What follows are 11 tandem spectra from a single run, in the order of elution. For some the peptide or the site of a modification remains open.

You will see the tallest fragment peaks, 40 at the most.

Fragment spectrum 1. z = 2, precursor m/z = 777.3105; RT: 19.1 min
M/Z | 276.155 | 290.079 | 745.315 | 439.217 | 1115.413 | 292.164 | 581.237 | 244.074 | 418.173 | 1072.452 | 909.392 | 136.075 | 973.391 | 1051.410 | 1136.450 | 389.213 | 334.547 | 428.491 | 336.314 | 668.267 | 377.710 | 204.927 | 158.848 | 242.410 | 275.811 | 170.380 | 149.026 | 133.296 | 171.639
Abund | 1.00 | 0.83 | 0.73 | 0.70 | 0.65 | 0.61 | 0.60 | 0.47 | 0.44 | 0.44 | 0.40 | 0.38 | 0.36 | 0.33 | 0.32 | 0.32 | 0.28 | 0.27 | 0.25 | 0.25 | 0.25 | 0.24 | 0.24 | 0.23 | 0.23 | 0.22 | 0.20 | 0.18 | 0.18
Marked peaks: y2 at 276.155, y3 at 439.217, y8 at 973.391, y9 at 1136.450, b2 at 290.079, b3 at 418.173, b4 at 581.237, b5 at 668.267, b9 at 1115.413, y8-CH4SO at 909.392, y9-CH4SO at 1072.452, b9-CH4SO at 1051.410, prec-CH4SO++ at 745.315, internal-KY at 292.164, imm(Y) at 136.075
Interpretation: (+43.01)-MDKYSNM(+15.99)GEYKE - 0.90
Monoisotopic mass: 1552.6174 Da
Error: -7.0 ppm
Explained intensity: 69%
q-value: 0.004
Protein's organism: Flavobacterium johnsoniae
Precursor neutral mass: 1552.606 Da

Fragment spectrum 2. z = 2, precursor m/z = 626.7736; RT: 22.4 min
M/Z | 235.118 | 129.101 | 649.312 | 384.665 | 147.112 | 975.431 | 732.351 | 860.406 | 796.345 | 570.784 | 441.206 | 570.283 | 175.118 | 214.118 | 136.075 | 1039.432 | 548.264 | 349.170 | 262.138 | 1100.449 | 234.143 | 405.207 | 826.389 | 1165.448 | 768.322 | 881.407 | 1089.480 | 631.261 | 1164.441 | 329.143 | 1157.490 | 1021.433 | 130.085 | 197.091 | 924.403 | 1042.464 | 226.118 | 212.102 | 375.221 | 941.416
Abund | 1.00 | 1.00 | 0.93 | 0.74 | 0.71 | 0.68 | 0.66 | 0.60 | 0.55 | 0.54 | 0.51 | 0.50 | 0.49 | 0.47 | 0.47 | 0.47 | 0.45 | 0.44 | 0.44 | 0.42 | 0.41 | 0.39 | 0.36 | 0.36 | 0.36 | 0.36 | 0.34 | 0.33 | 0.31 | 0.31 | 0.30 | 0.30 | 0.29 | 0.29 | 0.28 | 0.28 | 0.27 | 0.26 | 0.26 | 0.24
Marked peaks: y1 at 175.118, y3 at 405.207, y4 at 548.264, y5 at 649.312, y6 at 796.345, y7 at 924.403, y8 at 1039.432, b2 at 214.118, b3 at 329.143, y6-CH4SO at 732.351, y7-CH4SO at 860.406, y8-CH4SO at 975.431, y9-CH4SO at 1089.480, b2-NH3 at 197.091
Interpretation: VNDQM(+15.99)TE(+14.02)TER - 0.85 or VNDQM(+15.99)TETE(+14.02)R - 0.05
Monoisotopic mass: 1251.5401 Da
Error: -6.0 ppm
Explained intensity: 38%
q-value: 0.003
Protein's organism: Flavobacterium johnsoniae
Precursor neutral mass: 1251.533 Da

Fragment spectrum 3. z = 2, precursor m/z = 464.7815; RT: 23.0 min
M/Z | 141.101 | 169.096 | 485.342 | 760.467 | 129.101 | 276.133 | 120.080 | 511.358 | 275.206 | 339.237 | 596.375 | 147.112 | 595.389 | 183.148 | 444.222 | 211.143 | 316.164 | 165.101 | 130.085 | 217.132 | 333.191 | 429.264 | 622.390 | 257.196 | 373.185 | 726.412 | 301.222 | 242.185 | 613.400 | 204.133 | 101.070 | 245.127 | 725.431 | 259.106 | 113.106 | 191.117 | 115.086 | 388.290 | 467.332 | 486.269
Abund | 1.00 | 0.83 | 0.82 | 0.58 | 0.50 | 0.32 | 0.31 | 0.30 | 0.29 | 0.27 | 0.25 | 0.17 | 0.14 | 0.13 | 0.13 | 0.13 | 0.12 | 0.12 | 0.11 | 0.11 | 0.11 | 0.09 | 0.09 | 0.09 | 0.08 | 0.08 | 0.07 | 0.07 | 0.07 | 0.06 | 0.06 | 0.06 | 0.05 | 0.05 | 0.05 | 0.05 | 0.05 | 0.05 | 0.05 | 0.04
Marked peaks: y1 at 147.112, y2 at 275.206, y3 at 388.290, y4 at 485.342, y5 at 613.400, y6 at 760.467, b2 at 169.096, b3 at 316.164, b4 at 444.222, y1-H2O at 129.101, y1-NH3 at 130.085, y2-H2O at 257.196, y4-H2O at 467.332, y5-NH3 at 596.375, a2 at 141.101, internal-PI-CO at 183.148, internal-PI at 211.143, internal-IK at 242.185, internal-FQ at 276.133, internal-PIK at 339.237, internal-FQP at 373.185, internal-FQPI at 486.269, imm(Q) at 101.070, imm(F) at 120.080
Interpretation: (+26.02)-AAFQPIKK - 0.85
Monoisotopic mass: 927.5542 Da
Error: -6.2 ppm
Explained intensity: 81%
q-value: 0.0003
Protein's organism: Flavobacterium johnsoniae
Precursor neutral mass: 927.548 Da

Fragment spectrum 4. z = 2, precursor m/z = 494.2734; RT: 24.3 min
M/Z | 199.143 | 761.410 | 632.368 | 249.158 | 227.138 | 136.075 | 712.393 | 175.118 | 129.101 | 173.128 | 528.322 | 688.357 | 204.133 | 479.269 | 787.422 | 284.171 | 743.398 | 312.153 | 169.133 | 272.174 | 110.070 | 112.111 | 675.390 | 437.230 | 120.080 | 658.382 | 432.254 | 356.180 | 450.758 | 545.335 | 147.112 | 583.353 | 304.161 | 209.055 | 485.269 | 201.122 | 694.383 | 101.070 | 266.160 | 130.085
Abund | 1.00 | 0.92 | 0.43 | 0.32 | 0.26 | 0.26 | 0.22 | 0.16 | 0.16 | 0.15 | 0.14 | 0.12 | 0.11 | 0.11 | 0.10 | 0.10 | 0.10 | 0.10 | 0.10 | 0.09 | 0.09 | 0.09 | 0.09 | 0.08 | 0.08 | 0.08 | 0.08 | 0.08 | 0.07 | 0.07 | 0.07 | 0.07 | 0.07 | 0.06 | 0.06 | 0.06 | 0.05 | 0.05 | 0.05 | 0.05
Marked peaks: y1 at 175.118, y2 at 304.161, y3 at 432.254, y4 at 545.335, y5 at 632.368, y6 at 761.410, b2 at 227.138, b3 at 356.180, y6-H2O at 743.398, a2 at 199.143, prec-H2O++ at 485.269, internal-SL-CO at 173.128, internal-SL at 201.122
Interpretation: (+26.02)-SLESLKER - 0.45
Precursor neutral mass: 986.532 Da

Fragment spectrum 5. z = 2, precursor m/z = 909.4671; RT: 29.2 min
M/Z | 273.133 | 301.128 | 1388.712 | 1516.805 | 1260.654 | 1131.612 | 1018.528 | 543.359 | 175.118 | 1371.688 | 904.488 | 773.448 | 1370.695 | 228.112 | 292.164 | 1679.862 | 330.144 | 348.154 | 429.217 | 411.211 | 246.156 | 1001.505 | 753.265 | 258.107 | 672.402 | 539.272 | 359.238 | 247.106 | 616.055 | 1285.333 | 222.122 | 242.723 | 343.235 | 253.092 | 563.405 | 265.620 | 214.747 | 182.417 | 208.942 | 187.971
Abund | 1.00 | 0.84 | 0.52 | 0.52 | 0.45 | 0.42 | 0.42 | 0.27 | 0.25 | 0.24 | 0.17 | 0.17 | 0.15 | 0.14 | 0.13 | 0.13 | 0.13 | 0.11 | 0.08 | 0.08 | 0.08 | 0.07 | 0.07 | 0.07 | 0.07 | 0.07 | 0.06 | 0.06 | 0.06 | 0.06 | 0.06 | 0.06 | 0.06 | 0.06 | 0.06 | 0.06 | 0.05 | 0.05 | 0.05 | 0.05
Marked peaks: y1 at 175.118, y2 at 246.156, y3 at 359.238, y5 at 543.359, y6 at 672.402, y7 at 773.448, y8 at 904.488, y9 at 1018.528, y10 at 1131.612, y11 at 1260.654, y12 at 1388.712, y13 at 1516.805, y14 at 1679.862, b2 at 301.128, y9-NH3 at 1001.505, y12-H2O at 1370.695, y12-NH3 at 1371.688, b3-H2O at 411.211, b4-H2O at 539.272, a2 at 273.133, internal-QE at 258.107, internal-YK at 292.164
Interpretation: HYKQEINMTEALIAR at M+1 - 0.99
Monoisotopic mass: 1815.9302 Da
Explained intensity: 83%
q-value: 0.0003
Protein's organism: Flavobacterium johnsoniae
Precursor neutral mass: 1816.920 Da (M+1 peak)

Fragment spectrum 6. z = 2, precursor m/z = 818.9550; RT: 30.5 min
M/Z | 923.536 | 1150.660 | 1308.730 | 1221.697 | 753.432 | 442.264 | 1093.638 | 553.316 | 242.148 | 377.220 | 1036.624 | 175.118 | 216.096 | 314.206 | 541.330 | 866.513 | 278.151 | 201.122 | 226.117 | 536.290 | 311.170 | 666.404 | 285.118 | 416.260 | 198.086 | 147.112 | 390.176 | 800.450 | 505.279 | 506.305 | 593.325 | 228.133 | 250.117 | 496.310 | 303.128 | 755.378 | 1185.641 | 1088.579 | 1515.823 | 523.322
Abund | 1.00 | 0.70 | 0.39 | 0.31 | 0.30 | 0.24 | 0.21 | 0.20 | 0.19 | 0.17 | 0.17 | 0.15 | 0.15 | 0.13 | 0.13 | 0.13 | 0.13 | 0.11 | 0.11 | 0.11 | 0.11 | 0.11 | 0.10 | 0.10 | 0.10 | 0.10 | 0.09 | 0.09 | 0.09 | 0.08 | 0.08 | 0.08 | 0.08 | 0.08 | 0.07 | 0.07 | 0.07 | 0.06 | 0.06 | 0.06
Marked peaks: y3 at 416.260, y4 at 553.316, y5 at 666.404, y6 at 753.432, y7 at 866.513, y8 at 923.536, y9 at 1036.624, y10 at 1093.638, y11 at 1150.660, y12 at 1221.697, y13 at 1308.730, b2 at 201.122, y4-NH3 at 536.290, b3-H2O at 311.170, internal-SQ-H2O at 198.086, internal-SQ at 216.096, internal-GGI at 228.133, internal-SQS-H2O at 285.118, internal-SQS at 303.128, internal-LSI at 314.206
Interpretation: ISQSAGGIGLSIHNVR(+28.03) - 0.25
Precursor neutral mass: 1635.895 Da

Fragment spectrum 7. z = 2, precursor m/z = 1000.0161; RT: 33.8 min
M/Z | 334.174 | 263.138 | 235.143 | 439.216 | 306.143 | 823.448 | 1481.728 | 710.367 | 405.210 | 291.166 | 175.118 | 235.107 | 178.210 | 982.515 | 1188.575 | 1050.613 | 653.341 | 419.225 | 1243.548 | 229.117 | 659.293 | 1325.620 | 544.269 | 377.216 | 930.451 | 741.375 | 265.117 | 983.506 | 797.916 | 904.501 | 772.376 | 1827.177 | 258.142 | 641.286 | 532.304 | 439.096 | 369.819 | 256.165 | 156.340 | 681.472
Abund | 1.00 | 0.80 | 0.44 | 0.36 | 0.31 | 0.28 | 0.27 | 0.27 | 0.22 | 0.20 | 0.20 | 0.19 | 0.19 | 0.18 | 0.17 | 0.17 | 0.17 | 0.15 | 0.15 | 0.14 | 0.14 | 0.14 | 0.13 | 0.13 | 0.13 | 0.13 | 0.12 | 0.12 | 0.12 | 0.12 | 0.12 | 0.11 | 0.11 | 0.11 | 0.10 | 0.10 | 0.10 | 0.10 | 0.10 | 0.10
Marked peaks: y3 at 439.216, y5 at 653.341, y6 at 710.367, y7 at 823.448, y9 at 1050.613, y14 at 1481.728, y14++ at 741.375, y15++ at 797.916, b2 at 263.138, b3 at 334.174, b4 at 405.210, y2-H2O at 258.142, y8-H2O at 904.501, a2 at 235.143, a4 at 377.216, internal-LN(+0.98) at 229.117, internal-YA at 235.107, internal-AAL at 256.165, internal-YAA at 306.143, internal-YAAL at 419.225
Interpretation: VYAALN(+0.98)GGSDKVIGTIYEK - 0.90
Monoisotopic mass: 1998.0310 Da
Error: -6.7 ppm
Explained intensity: 67%
Protein's organism: Flavobacterium johnsoniae
Precursor neutral mass: 1998.018 Da

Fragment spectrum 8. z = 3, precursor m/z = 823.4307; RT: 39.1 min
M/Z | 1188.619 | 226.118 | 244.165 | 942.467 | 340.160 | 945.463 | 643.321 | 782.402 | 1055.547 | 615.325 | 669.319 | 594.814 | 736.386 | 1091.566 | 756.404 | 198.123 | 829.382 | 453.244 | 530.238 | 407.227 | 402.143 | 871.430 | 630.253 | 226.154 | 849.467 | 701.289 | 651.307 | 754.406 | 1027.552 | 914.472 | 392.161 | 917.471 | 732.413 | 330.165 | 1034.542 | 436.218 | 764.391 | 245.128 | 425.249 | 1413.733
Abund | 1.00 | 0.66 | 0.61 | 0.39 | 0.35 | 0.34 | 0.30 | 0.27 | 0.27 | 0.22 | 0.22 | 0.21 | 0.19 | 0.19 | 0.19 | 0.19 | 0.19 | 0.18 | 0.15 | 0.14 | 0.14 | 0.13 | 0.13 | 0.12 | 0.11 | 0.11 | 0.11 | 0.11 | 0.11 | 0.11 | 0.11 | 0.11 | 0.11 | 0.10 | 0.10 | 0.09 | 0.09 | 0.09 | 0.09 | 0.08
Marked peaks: y2 at 244.165, y3 at 407.227, y6 at 736.386, y7 at 849.467, y9 at 1034.542, y10 at 1091.566, y11 at 1188.619, y11++ at 594.814, y13 at 1413.733, b4 at 530.238, b5 at 643.321, b6 at 756.404, b7 at 871.430, b7++ at 436.218, b8 at 942.467, b9 at 1055.547, y2-H2O at 226.154, a5 at 615.325, a8 at 914.472, a9 at 1027.552, internal-PQ-CO at 198.123, internal-PQ at 226.118, internal-LSE at 330.165, internal-QPGG at 340.160, internal-C(+47.98)HI at 402.143, internal-PGGQL at 453.244
Interpretation: LKC(+47.98)HILDALPQPGGQLSELYPK - 0.65
Precursor neutral mass: 2467.270 Da

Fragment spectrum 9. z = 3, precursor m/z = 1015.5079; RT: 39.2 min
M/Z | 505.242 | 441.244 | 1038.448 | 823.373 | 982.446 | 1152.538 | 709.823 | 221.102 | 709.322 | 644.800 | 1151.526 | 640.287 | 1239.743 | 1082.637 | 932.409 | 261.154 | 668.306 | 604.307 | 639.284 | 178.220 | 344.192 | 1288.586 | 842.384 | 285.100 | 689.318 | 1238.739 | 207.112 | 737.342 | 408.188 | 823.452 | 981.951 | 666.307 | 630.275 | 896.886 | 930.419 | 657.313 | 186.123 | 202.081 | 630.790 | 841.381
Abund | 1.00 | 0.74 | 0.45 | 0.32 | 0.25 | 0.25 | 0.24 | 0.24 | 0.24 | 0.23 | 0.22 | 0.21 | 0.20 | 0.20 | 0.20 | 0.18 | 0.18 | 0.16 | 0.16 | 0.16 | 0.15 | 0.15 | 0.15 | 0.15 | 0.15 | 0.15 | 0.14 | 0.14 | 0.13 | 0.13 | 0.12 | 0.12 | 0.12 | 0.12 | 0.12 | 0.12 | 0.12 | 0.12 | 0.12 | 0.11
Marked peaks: y10 at 1082.637, b6 at 737.342, b8 at 1038.448, b9 at 1151.526, b10 at 1288.586, b10++ at 644.800, b11++ at 709.322, b13++ at 823.373, b14++ at 896.886, b15++ at 932.409, b16++ at 981.951, b11++ 13C at 709.823, b16++ 13C at 982.446, b9 13C at 1152.538
Interpretation: RGAWHEWDIHEIDM(+15.99)AVPLSPSEVLLK - 0.90
Monoisotopic mass: 3043.5226 Da
Error: -6.8 ppm
Explained intensity: 37%
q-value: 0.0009
Protein's organism: Flavobacterium johnsoniae
Precursor neutral mass: 3043.502 Da

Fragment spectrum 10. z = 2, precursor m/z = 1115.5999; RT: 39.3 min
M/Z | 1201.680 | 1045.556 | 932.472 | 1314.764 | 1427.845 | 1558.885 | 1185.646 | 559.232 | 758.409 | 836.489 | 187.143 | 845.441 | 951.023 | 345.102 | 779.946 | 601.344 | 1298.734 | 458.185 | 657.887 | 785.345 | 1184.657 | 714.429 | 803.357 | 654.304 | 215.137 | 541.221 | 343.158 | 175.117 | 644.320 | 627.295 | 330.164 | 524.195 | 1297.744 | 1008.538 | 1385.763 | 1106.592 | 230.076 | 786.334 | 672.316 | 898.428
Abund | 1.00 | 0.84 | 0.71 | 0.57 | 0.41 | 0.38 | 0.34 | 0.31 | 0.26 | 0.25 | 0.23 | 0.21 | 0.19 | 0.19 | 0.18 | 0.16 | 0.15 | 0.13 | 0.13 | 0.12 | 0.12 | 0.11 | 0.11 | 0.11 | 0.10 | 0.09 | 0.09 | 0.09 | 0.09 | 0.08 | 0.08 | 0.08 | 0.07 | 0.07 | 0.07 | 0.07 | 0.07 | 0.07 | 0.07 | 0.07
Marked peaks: none
Interpretation: not identified
Precursor neutral mass: 2229.185 Da

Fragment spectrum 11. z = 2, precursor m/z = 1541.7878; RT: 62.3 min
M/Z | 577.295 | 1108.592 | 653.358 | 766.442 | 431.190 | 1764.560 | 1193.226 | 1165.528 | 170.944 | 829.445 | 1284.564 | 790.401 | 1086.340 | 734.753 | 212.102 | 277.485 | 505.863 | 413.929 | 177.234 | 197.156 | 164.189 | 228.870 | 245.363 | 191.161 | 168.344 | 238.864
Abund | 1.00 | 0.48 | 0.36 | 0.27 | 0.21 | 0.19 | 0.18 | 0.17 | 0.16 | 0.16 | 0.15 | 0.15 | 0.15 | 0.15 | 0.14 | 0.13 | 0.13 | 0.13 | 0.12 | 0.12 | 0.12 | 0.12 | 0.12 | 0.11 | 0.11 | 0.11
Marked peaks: y5 at 577.295, y7 at 790.401, y11 at 1165.528, b6 at 653.358, b7 at 766.442, b10 at 1108.592, internal-PFAD at 431.190
Interpretation: (+26.02)-LVTQGQIDNLIANGLEVISC(+57.02)GANVPFADK - 0.40
Precursor neutral mass: 3081.561 Da

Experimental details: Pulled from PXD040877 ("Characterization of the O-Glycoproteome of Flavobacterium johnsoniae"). Taxonomy: Flavobacterium johnsoniae UW101. Sample details: strain: UW101; material: soluble fraction; extract: SDS-PAGE gel bands, trypsin digest. The proteins underwent trypsin digestion. The measurements were made on Orbitrap Fusion Lumos.